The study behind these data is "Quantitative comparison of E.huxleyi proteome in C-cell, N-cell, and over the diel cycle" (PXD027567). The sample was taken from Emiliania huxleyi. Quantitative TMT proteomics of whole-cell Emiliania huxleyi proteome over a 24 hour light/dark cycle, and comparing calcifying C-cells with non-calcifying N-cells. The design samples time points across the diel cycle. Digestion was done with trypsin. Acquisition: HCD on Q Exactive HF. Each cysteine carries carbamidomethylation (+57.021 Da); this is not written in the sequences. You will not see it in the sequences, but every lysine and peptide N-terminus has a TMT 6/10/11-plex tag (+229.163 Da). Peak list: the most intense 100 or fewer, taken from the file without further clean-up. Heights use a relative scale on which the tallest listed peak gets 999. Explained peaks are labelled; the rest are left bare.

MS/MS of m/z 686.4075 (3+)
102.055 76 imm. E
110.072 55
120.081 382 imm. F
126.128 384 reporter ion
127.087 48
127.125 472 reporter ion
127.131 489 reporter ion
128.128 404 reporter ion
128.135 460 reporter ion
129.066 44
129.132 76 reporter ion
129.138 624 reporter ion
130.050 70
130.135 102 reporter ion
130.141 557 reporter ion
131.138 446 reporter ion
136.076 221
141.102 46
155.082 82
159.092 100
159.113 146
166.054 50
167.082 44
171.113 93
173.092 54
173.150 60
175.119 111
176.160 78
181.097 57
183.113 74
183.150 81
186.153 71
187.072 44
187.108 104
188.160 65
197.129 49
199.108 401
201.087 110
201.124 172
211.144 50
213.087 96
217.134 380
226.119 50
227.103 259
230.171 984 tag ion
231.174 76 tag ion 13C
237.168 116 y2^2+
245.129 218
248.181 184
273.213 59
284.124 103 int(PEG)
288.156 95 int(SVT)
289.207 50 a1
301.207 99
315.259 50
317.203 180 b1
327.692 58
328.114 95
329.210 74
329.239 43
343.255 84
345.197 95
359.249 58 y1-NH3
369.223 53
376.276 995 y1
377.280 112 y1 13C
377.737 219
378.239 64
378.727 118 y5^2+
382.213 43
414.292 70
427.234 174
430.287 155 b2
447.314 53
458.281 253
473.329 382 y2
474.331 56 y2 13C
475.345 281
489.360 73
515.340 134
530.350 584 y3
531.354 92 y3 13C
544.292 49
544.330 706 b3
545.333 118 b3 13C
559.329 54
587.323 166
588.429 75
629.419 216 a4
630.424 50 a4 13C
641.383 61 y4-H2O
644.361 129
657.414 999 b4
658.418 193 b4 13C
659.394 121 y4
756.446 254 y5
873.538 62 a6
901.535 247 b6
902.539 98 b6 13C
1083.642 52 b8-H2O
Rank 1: SINLPFISVTPEGPK [confident]
Mods: only the fixed ones
Formula: C90[13C]8H159N19[15N]2O26
Error: +1.6 ppm
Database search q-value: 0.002
Taxon: Emiliania huxleyi
Observed mass: 2056.201 Da
Cleavage: one end was not made by the enzyme
Residues the ladder does not order: P5-F6, I7-T10